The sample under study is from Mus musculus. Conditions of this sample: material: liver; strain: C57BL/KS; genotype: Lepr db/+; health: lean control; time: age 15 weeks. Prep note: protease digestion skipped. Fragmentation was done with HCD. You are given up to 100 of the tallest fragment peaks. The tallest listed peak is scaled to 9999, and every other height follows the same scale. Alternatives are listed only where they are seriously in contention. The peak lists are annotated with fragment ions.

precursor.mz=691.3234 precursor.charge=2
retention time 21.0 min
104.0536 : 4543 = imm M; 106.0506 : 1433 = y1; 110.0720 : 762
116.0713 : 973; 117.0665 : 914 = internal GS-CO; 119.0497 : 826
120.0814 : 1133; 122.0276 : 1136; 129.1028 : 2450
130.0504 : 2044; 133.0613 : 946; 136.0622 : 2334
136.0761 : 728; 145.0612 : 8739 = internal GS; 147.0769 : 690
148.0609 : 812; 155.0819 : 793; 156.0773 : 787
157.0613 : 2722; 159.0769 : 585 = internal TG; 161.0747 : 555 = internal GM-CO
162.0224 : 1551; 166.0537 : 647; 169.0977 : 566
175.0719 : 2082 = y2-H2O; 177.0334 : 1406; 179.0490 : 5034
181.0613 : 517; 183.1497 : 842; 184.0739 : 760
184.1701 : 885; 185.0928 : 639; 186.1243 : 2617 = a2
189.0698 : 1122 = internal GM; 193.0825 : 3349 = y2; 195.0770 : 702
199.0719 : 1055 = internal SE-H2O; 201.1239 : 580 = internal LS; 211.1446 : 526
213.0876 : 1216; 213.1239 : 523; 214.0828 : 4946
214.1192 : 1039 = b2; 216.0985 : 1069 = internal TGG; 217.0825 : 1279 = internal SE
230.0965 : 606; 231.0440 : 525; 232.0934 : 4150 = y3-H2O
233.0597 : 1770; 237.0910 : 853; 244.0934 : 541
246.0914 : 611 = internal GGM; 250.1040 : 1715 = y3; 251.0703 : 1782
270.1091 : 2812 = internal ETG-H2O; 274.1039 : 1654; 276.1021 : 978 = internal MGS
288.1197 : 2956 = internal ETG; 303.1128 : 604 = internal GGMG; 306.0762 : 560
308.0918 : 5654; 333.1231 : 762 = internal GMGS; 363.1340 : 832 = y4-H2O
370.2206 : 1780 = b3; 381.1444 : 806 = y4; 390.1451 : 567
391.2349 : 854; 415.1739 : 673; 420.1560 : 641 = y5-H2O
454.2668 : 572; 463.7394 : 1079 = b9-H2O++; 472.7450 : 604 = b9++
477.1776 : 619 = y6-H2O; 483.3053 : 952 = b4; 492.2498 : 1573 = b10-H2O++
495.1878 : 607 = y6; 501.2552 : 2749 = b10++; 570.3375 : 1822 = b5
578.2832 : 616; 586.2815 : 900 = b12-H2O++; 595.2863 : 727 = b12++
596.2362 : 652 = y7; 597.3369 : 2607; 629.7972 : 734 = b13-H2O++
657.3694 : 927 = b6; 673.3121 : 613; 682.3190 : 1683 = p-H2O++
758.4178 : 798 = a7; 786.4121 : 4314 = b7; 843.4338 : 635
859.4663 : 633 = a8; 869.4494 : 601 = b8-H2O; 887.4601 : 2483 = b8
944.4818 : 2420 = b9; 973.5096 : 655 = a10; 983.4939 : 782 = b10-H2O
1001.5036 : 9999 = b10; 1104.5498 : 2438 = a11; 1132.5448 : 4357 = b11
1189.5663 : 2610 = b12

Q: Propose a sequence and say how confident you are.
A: NVRLSSETGGMGSS (99%)

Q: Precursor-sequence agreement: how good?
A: Expected m/z 691.3224; deviation +1.4 ppm.

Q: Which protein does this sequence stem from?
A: Poly(rC)-binding protein 2 (Pcbp2, Q61990), residues 349 to 362.